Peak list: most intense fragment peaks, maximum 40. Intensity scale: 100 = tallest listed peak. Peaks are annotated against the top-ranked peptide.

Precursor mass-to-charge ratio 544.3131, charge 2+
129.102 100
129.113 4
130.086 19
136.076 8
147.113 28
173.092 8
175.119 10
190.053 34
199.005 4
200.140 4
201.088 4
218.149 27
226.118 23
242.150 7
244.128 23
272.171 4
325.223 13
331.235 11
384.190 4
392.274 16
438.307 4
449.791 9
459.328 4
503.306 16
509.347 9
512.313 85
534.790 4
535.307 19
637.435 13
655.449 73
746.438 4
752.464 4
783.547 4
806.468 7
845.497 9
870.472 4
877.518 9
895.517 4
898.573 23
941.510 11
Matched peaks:
* 147.113 = y1
* 218.149 = y2
* 331.235 = y3
* 459.328 = y4
* 655.449 = y6
* 783.547 = y7
* 392.274 = y7++
* 898.573 = y8
* 449.791 = y8++
* 190.053 = b1
* 870.472 = b7
* 941.510 = b8
* 129.102 = y1-H2O
* 130.086 = y1-NH3
* 200.140 = y2-H2O
* 877.518 = b8-CH4SO
* 512.313 = p-CH4SO++
* 535.307 = p-H2O++
* 244.128 = internal DK
* 325.223 = internal KPV
* 438.307 = internal PVKL
* 509.347 = internal PVKLA
Top hit: [Acetyl]-M[Oxidation]DKPVKLAK
P(correct): 0.99
Runners-up: none
PTMs: acetylation on the N-terminus and oxidation on M1
Elemental formula: C48H86N12O14S
Error: +0.9 ppm
Backbone bonds with an ion: 7 of 8
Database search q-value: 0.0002
Neutral mass: 1086.612 Da
Order not shown by the fragments: P4-V5

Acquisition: Proteins were cut into peptides with trypsin. Acquired with HCD fragmentation.